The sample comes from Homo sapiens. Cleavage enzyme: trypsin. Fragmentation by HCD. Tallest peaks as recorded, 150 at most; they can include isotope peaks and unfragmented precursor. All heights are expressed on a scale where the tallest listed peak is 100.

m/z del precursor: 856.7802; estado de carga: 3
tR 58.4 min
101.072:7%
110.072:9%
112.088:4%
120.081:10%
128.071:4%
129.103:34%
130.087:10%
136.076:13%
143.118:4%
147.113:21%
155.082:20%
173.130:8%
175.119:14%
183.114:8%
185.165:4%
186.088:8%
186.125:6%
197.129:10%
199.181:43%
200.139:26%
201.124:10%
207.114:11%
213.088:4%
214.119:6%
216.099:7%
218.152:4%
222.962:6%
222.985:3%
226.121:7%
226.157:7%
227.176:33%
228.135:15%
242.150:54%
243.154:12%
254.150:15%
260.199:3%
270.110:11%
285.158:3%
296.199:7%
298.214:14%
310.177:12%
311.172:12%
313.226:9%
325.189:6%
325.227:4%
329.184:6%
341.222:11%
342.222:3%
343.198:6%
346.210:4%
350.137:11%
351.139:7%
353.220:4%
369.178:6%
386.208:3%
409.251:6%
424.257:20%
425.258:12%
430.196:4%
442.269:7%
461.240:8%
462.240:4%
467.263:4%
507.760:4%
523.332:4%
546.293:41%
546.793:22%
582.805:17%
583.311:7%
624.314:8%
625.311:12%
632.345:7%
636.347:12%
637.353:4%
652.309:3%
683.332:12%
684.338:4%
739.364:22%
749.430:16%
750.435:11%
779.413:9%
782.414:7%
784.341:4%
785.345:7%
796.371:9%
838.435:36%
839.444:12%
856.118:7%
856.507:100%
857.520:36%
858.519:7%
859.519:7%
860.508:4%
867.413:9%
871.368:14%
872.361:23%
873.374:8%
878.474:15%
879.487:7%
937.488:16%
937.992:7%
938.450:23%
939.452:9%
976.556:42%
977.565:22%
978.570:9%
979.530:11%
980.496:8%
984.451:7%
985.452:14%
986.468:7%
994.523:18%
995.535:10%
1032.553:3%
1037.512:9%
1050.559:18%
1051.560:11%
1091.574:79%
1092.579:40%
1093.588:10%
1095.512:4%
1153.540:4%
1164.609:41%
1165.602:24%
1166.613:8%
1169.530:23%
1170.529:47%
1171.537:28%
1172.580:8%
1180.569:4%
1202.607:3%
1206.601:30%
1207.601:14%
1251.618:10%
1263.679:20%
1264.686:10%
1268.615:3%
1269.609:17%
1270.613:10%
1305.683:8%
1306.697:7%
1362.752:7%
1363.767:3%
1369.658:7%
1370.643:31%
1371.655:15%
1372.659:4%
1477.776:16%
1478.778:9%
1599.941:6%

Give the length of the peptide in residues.
25 amino acid residues.

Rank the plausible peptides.
LLAAEGSHVTANVVDPGVVNTDVYK, 99%

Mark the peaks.
147.113: y1, 310.177: y2, 409.251: y3, 625.311: y5, 739.364: y6, 838.435: y7, 937.488: y8, 994.523: y9, 1091.574: y10, 546.293: y10^2, 1206.601: y11, 1305.683: y12, 227.176: b2, 298.214: b3, 779.413: b8, 878.474: b9, 979.530: b10, 1050.559: b11, 1164.609: b12, 582.805: b12^2, 1263.679: b13, 632.345: b13^2, 1362.752: b14, 1477.776: b15, 129.103: y1-H2O, 130.087: y1-NH3, 1032.553: b11-H2O, 1202.607: b24-H2O^2, 199.181: a2, 155.082: int. PG, 173.130: int. VT-CO, 183.114: int. VT-H2O, 186.088: int. AN, 186.125: int. NV-CO, 201.124: int. VT, 213.088: int. DP, 214.119: int. NV, 216.099: int. NT, 254.150: int. PGV, 270.110: int. DPG, 285.158: int. ANV, 353.220: int. PGVV, 369.178: int. VDPG, 386.208: int. VTAN, 430.196: int. VNTD, 467.263: int. PGVVN, 110.072: imm. H, 136.076: imm. Y, 546.793: y10^2 iso1, 583.311: b12^2 iso1, 839.444: y7 iso1, 1051.560: b11 iso1, 1092.579: y10 iso1, 1093.588: y10 iso2, 1165.602: b12 iso1, 1166.613: b12 iso2, 1207.601: y11 iso1, 1264.686: b13 iso1, 1306.697: y12 iso1, 1363.767: b14 iso1, 1478.778: b15 iso1

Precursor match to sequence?
The mass error is -1.7 ppm, as the calculated m/z is 856.7817.

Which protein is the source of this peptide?
Polyprenol dehydrogenase (DHRSX, Q8N5I4), residues 225 to 249.

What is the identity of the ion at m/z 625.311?
m/z 625.311 corresponds to y5, i.e. the last 5 residues (TDVYK), charge 1+.